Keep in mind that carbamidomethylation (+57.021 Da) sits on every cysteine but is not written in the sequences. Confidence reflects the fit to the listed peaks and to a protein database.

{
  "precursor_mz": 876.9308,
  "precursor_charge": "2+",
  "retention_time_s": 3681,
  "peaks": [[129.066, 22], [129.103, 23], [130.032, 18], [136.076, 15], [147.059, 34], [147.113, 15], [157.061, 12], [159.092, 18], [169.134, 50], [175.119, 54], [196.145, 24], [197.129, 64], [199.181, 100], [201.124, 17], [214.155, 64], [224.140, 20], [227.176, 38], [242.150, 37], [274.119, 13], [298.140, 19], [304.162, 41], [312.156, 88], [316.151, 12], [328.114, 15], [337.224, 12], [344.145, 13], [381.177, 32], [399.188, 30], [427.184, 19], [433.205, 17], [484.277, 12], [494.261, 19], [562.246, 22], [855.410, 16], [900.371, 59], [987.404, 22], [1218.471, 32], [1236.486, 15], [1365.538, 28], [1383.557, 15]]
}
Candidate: QIILNCMAQNFSWK, toss-up
Neutral mass: 1751.847 Da
Matched peaks: 129.10 (y1-H2O), 147.11 (y1), 159.09 (imm. W), 214.16 (a2), 224.14 (b2-H2O), 242.15 (b2), 337.22 (b3-H2O), 855.41 (b7-H2O)

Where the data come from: Proteins were subjected to digestion with trypsin. Fragmentation used: HCD.